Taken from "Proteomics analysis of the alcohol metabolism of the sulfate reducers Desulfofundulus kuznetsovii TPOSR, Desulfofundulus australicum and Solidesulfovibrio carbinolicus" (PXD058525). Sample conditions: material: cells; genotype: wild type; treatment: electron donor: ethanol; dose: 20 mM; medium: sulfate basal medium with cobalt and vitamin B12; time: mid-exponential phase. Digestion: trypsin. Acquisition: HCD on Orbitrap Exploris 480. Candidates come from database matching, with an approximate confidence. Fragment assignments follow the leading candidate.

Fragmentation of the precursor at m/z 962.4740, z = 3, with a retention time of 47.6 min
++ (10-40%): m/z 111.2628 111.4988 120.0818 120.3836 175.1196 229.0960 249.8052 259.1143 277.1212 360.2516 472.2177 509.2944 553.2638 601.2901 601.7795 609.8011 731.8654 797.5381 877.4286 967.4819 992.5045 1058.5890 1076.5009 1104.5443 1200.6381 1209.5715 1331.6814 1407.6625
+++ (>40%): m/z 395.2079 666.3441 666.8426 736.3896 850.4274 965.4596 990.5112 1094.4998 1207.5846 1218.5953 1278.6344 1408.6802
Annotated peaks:
175.12	y1 +R
395.21	y3 +GY
736.39	y6 +PML
850.43	y7 +N
965.46	y8 +D
1094.50	y9 +E
1207.58	y10 +L
1278.63	y11 +A
1407.66	y12 +E
877.43	b7
990.51	b8 +L
1104.54	b10 +GG
1218.60	b11 +N
609.80	b11++
1331.68	b12 +L
666.34	b12++
1076.50	y9-H2O
601.29	b11-NH3++
229.10	int(GGN)
277.12	int(FE)
120.08	imm. F
666.84	b12++ isotope
Candidates, best first: {"SNEYRNLLGGNLFEALEDNPMLGYR": "99%"}
Mods: none | Mass error: +6.5 ppm | Matched intensity: 74% | Backbone bonds with an ion: 14 of 24 | Protein: Phosphoenolpyruvate synthase (C3Y92_12885, A0A4P6HLI7) | Residues: 871-895 | Neutral mass: 2884.400 Da | Stretches of unproven order: S1-L7, P20-L22, G23-Y24